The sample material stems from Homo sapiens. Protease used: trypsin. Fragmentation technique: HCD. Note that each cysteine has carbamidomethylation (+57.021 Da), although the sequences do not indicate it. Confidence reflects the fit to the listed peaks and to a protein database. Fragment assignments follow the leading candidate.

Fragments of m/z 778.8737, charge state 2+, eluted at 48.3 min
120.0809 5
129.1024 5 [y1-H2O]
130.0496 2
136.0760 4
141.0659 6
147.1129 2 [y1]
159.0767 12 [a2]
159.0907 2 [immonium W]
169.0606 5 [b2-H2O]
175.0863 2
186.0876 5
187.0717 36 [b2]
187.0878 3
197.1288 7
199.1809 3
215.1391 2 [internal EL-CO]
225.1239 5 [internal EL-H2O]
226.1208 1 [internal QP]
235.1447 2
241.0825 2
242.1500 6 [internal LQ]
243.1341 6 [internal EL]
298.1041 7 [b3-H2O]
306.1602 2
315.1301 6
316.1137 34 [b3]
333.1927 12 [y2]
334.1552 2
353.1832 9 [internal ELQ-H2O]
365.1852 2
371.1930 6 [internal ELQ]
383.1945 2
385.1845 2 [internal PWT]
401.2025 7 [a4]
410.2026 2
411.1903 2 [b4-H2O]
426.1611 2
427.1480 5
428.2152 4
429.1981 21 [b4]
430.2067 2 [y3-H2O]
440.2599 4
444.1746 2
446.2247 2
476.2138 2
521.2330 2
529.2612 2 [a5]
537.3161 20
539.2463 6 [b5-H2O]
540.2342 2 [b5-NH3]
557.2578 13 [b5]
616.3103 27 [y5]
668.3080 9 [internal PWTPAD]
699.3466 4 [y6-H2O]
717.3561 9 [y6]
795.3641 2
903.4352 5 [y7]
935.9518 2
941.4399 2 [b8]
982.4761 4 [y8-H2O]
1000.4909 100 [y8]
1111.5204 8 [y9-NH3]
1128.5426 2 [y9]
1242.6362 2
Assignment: GQ[+0.9840]ELQPWTPADWK
ID confidence: 98%
Calculated monoisotopic mass: 1555.7307 Da; Share of listed intensity explained: 79%; Bond coverage: 9 of 12; Protein match: Trehalase (TREH, O43280); Protein positions: 98-110; Organism: Homo sapiens; Neutral mass: 1555.733 Da; Residues whose order the peaks leave open: G1-Q2, P9-D11